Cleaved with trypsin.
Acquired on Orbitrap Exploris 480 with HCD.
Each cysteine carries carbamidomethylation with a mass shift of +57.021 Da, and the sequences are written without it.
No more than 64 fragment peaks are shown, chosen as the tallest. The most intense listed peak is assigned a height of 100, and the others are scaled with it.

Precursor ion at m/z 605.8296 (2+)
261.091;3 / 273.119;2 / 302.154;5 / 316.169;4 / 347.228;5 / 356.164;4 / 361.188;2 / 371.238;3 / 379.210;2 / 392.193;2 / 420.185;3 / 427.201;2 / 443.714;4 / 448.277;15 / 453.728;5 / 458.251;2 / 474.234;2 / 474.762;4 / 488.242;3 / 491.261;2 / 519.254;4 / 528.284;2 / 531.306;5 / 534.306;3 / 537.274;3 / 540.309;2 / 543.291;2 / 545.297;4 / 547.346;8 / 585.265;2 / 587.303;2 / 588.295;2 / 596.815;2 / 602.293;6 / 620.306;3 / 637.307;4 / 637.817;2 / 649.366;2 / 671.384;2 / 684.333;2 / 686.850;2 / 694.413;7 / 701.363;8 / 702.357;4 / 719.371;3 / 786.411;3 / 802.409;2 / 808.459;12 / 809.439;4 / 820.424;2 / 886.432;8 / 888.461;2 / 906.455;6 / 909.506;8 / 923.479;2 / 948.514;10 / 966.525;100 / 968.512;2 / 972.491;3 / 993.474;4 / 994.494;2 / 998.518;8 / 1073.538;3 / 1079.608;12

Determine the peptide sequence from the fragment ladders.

The precursor ion (m/z 605.8296, charge 2+) has a neutral mass of 1209.645 Da.

y-ion series, C-terminus onward, starting at 19.018 (water plus a proton):
y? 347.228: +328.210 = unidentified residues
y? 448.277: +101.049 = T
y? 547.346: +99.069 = V
y? 694.413: +147.067 = F
y? 808.459: +114.046 = N
y? 909.506: +101.047 = T
y? 966.525: +57.019 = G
y? 1079.608: +113.083 = L/I
From the final y ion to the full peptide (MH+): 131.04 = M

Sequence with mass gaps: MLGTNFVT[gap 328.210]. Leu and Ile weigh the same, so both are written L.

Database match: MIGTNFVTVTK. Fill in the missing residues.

- VTK: calculated 328.211, observed 328.210
Peptide mass: 1209.643 Da (calculated).

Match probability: 99%
Assigned peaks: 273.119 = internal GTN; 302.154 = b3; 347.228 = y3; 361.188 = internal NFV; 420.185 = internal GTNF; 448.277 = y4; 474.762 = y9-H2O++; 531.306 = y10-H2O++; 540.309 = y10++; 547.346 = y5; 694.413 = y6; 808.459 = y7; 909.506 = y8; 948.514 = y9-H2O; 966.525 = y9; 1079.608 = y10